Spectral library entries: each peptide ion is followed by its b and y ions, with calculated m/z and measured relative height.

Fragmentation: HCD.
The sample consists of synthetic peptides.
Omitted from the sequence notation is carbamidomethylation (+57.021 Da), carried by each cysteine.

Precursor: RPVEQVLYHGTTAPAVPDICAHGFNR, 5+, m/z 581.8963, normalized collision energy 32
175.119 6 y1+
247.130 4 y4++
289.162 2 y2+
315.659 3 y5++
351.178 3 y6++
353.230 3 b3+
355.203 1 b6++
396.186 37 y10+++
431.193 10 y7++
436.230 31 y3+
452.887 9 y12+++
482.272 5 b4+
485.238 6 y13+++
487.735 21 y8++
493.252 21 y4+
493.277 9 b8++
545.248 20 y9++
561.806 7 b9++
576.283 2 y16+++
590.317 8 b10++
593.775 100 y10++
595.290 3 y17+++
610.331 3 b5+
630.311 19 y5+
640.841 11 b11++
640.976 2 y18+++
643.309 4 y11++
678.828 25 y12++
682.365 29 b19+++
691.365 15 b12++
701.348 15 y6+
709.399 10 b6+
726.883 39 b13++
775.410 5 b14++
810.928 43 b15++
822.483 4 b7+
860.462 1 b16++
861.378 16 y7+
974.463 5 y8+
985.547 8 b8+
1089.489 4 y9+
1122.605 3 b9+
1186.542 2 y10+

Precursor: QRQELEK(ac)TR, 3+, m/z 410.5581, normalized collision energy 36
175.119 36 y1+
207.116 3 b3++
223.640 2 y3++
271.638 4 b4++
276.167 42 y2+
285.167 22 b2+
413.226 18 b3+
446.272 74 y3+
542.268 64 b4+
551.304 6 y8++
575.315 100 y4+
655.352 6 b5+
688.399 18 y5+
784.395 6 b6+
817.441 2 y6+
945.500 1 y7+

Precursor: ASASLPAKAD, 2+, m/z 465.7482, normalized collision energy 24
134.045 2 y1+
159.076 11 b2+
205.082 2 y2+
230.114 2 b3+
251.137 1 y5++
307.679 2 y6++
317.146 8 b4+
333.177 3 y3+
386.714 4 y8++
399.229 2 b9++
404.214 2 y4+
430.230 12 b5+
501.267 100 y5+
614.351 12 y6+
701.383 19 y7+
726.414 1 b8+
772.420 16 y8+
797.452 2 b9+
859.452 2 y9+

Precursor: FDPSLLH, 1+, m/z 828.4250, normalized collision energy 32
156.077 100 y1+
263.103 9 b2+
269.161 61 y2+
382.245 10 y3+
447.187 7 b4+
560.271 25 b5+
566.330 78 y5+
673.356 20 b6+

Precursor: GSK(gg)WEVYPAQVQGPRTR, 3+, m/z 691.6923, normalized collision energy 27
387.199 16 b3+
506.786 1 y9++
555.312 25 y10++
573.278 7 b4+
636.844 34 y11++
680.338 3 b11++
686.378 41 y12++
702.321 3 b5+
750.900 68 y13++
801.389 3 b6+
843.939 100 y14++
964.452 2 b7+
965.008 2 y15++
1109.617 1 y10+

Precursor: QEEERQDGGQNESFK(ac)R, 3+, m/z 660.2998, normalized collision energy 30
175.119 8 y1+
258.108 5 b2+
290.166 1 y4++
345.224 11 y2+
492.293 21 y3+
515.215 4 b9++
579.325 48 y4+
654.302 100 y11++
708.367 19 y5+
732.353 6 y12++
796.874 4 y13++
822.410 26 y6+
861.396 18 y14++
925.917 6 y15++
950.469 1 y7+
972.402 1 b8+
1007.490 3 y8+
1029.423 4 b9+
1064.512 7 y9+
1157.482 4 b10+

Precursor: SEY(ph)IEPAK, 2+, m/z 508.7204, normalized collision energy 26
147.113 13 y1+
217.082 46 b2+
218.150 5 y2+
315.203 71 y3+
444.245 15 y4+
460.112 37 b3+
465.204 13 y7++
557.329 22 y5+
573.196 14 b4+
702.238 16 b5+
799.291 1 b6+
800.359 100 y6+
870.328 3 b7+
929.402 4 y7+

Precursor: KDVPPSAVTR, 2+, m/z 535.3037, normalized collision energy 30
175.119 2 y1+
244.129 12 b2+
315.682 2 y6++
343.198 36 b3+
364.208 37 y7++
413.743 2 y8++
440.250 3 b4+
533.304 2 y5+
630.357 22 y6+
727.410 100 y7+
794.441 2 b8+
826.478 19 y8+
941.505 23 y9+